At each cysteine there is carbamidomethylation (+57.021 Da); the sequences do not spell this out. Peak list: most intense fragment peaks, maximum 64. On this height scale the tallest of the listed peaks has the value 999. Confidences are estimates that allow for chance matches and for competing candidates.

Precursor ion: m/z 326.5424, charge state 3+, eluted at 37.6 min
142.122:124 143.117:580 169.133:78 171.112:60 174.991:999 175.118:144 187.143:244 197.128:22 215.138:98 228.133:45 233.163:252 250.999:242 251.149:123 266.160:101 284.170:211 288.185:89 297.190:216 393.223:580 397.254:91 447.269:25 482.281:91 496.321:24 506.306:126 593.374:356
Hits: {"GLLTPVIHK": 0.99}
Chemical formula: C46H80N12O11; Calculated monoisotopic mass: 976.6070 Da; Bond coverage: 5 of 8; Precursor neutral mass: 976.605 Da
Fragment assignments:
mz,ion
284.170,y2
397.254,y3
496.321,y4
593.374,y5
297.190,y5^2
171.112,b2
266.160,y2-H2O
143.117,a2
447.269,internal-PVIH

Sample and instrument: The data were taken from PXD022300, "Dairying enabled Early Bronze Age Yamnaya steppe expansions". Calculus decalcified in EDTA; proteins digested with trypsin by filter-aided sample preparation or SP3; C18 StageTip cleanup; nanoLC-MS/MS on a C18 HSS T3 column, data-dependent HCD on a Q Exactive HF or a Q Exactive. Enzyme: trypsin. The mass spectrometer was Q Exactive HF.